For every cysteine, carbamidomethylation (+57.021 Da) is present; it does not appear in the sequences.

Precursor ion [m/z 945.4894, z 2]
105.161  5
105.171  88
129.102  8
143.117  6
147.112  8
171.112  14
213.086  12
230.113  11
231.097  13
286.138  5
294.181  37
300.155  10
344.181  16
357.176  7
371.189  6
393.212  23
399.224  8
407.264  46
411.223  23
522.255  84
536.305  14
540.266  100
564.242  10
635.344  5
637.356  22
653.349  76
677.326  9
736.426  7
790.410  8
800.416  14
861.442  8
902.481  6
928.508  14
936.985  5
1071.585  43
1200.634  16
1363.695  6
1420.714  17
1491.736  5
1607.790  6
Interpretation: VALDAGYEPLALLCEQK
Confidence: 99%
Elemental formula: C84H136N20O27S
Precursor mass error: +2.0 ppm
Cleavages seen: 11 of 16
Precursor neutral mass: 1888.964 Da
Order not fixed by the main ion series: V1-A2, L3-D4, P9-L10, C14-Q16
Matched peaks:
105.161  5 [unassigned]
105.171  88 [unassigned]
129.102  8 [y1-H2O]
143.117  6 [a2]
147.112  8 [y1]
171.112  14 [b2]
213.086  12 [unassigned]
230.113  11 [unassigned]
231.097  13 [unassigned]
286.138  5 [unassigned]
294.181  37 [unassigned]
300.155  10 [int. ALD]
344.181  16 [unassigned]
357.176  7 [int. LDAG]
371.189  6 [int. ALDA]
393.212  23 [unassigned]
399.224  8 [b4]
407.264  46 [unassigned]
411.223  23 [int. EPLA]
522.255  84 [unassigned]
536.305  14 [y9++]
540.266  100 [unassigned]
564.242  10 [y4]
635.344  5 [unassigned]
637.356  22 [unassigned]
653.349  76 [unassigned]
677.326  9 [y5]
736.426  7 [unassigned]
790.410  8 [y6]
800.416  14 [unassigned]
861.442  8 [y7]
902.481  6 [unassigned]
928.508  14 [unassigned]
936.985  5 [precursor-NH3++]
1071.585  43 [y9]
1200.634  16 [y10]
1363.695  6 [y11]
1420.714  17 [y12]
1491.736  5 [y13]
1607.790  6 [unassigned]

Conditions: The study asks how gut Bacteroides and Parabacteroides hosts adapt to persistent phage infection (crAss-like and other phages), allowing phage and host to coexist. Four phage-host pairs were serially co-cultured with phage, or without phage as controls, for 5 days in FAB medium, with 4 biological replicates each. Cell pellets and culture supernatants were collected at mid-log phase on day 5 for proteomics. The proteins were cleaved with trypsin. The mass spectrometer used was Orbitrap Exploris 480, with HCD as the fragmentation method.